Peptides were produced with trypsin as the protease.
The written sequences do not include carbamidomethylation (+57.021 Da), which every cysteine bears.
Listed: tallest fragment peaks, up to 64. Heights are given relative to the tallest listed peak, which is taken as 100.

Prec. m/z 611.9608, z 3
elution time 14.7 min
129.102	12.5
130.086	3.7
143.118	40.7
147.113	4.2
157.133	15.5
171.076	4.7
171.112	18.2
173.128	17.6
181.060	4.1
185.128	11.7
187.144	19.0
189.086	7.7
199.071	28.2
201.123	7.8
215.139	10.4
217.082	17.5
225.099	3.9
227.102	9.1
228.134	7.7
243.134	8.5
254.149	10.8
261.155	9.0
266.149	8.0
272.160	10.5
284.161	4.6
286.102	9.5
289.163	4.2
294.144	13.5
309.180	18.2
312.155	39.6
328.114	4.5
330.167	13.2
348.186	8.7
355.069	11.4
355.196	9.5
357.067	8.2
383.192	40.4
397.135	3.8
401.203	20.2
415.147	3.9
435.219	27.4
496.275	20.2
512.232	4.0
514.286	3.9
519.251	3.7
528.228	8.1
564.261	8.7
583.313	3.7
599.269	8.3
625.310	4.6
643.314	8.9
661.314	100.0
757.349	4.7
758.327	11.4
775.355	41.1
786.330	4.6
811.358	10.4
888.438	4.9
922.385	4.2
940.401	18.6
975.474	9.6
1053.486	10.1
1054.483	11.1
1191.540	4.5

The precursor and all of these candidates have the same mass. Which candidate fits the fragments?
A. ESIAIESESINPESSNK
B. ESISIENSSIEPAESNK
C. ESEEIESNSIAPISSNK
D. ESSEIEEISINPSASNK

ESIAIESESINPESSNK, candidate A.

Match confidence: 99%
Peak labels: 147.11: y1; 261.16: y2; 348.19: y3; 435.22: y4; 564.26: y5; 661.31: y6; 775.36: y7; 888.44: y8; 975.47: y9; 1191.54: y11; 217.08: b2; 330.17: b3; 401.20: b4; 514.29: b5; 129.10: y1-H2O; 130.09: y1-NH3; 757.35: y7-H2O; 758.33: y7-NH3; 199.07: b2-H2O; 312.16: b3-H2O; 383.19: b4-H2O; 496.28: b5-H2O; 189.09: a2; 157.13: int IA-CO; 173.13: int SI-CO; 185.13: int IA; 201.12: int SI; 215.14: int IE-CO; 227.10: int PE; 228.13: int IN; 243.13: int IE
Probable co-eluting peptide: GITIATSHIEYETENR (3+), giving 171.11: b2; 272.16: b3; 289.16: y2; 519.25: y4; 811.36: y6; 940.40: y7; 1053.49: y8